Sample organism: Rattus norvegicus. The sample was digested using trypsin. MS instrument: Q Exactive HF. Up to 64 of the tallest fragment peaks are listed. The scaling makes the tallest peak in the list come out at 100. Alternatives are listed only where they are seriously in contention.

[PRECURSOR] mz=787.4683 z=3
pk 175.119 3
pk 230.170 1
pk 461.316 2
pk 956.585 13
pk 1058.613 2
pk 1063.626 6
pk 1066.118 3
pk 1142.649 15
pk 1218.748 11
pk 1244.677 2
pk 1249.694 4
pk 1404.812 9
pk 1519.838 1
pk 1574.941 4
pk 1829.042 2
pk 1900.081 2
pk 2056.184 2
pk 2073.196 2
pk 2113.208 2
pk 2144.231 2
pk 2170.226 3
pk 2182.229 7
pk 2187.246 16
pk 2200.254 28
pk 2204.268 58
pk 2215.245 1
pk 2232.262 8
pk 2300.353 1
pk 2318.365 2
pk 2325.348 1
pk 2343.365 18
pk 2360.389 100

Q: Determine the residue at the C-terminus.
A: Arginine, i.e. R.

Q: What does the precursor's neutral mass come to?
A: The value is 2359.383 Da, the product of (m/z − 1.00728) and 3.

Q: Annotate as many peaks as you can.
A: 175.119 y1 +R, 1218.748 y8, 1404.812 y10 +AD, 1519.838 y11 +D, 1829.042 y14 +PVI, 1900.081 y15 +A, 461.316 b1 +(+304.21)-R, 956.585 b6, 1142.649 b8 +AD, 1574.941 b9 +K(+304.21), 2073.196 b14, 2056.184 b14-NH3, 2360.389 precursor

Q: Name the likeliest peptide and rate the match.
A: (+304.21)-RAPVIDADK(+304.21)PVSSQLR - very strong, 99%

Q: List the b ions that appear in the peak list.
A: b1, b6, b8, b9 and b14.

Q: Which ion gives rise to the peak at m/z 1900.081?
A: The ion at m/z 1900.081 is y15, corresponding to the last 15 residues (APVIDADKPVSSQLR), charge 1+.

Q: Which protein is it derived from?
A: Cytoplasmic dynein 1 heavy chain 1 (Dync1h1, P38650), residues 119 to 134; the same sequence is also encoded elsewhere (other genes: 1).